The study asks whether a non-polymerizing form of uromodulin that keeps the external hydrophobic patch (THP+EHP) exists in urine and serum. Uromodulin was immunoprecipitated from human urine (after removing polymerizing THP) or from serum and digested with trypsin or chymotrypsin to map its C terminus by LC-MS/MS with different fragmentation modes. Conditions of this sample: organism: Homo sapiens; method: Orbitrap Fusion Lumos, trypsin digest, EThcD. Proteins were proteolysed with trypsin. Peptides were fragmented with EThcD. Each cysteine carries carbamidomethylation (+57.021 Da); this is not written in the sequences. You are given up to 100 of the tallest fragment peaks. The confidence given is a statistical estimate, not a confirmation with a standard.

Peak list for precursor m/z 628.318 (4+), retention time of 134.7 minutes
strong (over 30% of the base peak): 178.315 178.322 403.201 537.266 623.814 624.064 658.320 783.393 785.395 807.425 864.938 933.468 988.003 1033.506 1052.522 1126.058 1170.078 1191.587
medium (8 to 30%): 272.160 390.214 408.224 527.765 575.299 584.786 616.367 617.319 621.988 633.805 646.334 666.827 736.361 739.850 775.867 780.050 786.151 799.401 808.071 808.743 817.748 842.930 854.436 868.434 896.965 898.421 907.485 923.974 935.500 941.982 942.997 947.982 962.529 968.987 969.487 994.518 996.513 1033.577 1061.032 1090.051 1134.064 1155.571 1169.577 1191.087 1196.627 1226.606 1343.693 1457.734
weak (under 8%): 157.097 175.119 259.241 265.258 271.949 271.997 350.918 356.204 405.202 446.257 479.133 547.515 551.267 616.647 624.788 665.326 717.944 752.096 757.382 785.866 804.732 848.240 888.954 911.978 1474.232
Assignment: VGSFEQALIAYFNRDHAELMAK, probability 0.99
Mods: none; Theoretical neutral mass: 2509.2424 Da; Share of listed intensity explained: 62%; Bonds covered: 19 of 21; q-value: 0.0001; Measured neutral mass: 2509.243 Da; Order not fixed by the main ion series: V1-G2
Assignments: 1134.064 is y19++; 785.395 is y20+++; 446.257 is z4; 575.299 is z5; 646.334 is z6; 783.393 is z7; 898.421 is z8; 527.765 is z9++; 584.786 is z10++; 658.320 is z11++; 739.850 is z12++; 923.974 is z16++; 988.003 is z17++; 1052.522 is z18++; 1126.058 is z19++; 1169.577 is z20++; 780.050 is z20+++; 157.097 is b2; 408.224 is c4; 537.266 is c5; 665.326 is c6; 736.361 is c7; 962.529 is c9; 1196.627 is c11; 1343.693 is c12; 1457.734 is c13; 807.425 is c14++; 864.938 is c15++; 933.468 is c16++; 968.987 is c17++; 1033.506 is c18++; 1090.051 is c19++; 1155.571 is c20++; 1191.087 is c21++; 623.814 is precursor-H2O++++; 624.064 is precursor-NH3++++; 969.487 is c17++ 13C; 1170.078 is z20++ 13C; 1191.587 is c21++ 13C